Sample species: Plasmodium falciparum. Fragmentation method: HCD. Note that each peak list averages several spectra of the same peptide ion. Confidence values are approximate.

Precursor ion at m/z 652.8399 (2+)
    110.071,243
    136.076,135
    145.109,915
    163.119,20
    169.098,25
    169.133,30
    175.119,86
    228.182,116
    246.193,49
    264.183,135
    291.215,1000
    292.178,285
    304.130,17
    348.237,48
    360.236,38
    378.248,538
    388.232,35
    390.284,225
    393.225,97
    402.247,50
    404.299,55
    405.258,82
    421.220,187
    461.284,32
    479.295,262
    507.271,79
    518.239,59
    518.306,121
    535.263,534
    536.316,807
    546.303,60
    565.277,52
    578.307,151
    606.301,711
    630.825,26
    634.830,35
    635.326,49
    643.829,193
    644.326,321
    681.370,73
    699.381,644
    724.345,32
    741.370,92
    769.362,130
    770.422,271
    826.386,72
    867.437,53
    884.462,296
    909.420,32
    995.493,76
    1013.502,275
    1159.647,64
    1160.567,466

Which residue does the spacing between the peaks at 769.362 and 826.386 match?
That is a gap of 57.024, so it matches glycine (G) (residue mass 57.021).

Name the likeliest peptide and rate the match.
#1 (itraq4)-FENAYGTSK(itraq4) - 99%

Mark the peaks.
immonium Y = 136.076; cleaved tag = 145.109; a1 = 264.183; y1 = 291.215; b1 = 292.178; y2-H2O = 360.236; y2 = 378.248; a2 = 393.225; b2 = 421.220; y3-H2O = 461.284; y3 = 479.295; b3-NH3 = 518.239; y4-H2O = 518.306; b3 = 535.263; y4 = 536.316; a4 = 578.307; b4 = 606.301; precursor-H2O++ = 643.829; precursor-NH3++ = 644.326; y5-H2O = 681.370; y5 = 699.381; a5 = 741.370; b5 = 769.362; y6 = 770.422; b6 = 826.386; y7-NH3 = 867.437; y7 = 884.462; b7-H2O = 909.420; y8-H2O = 995.493; y8 = 1013.502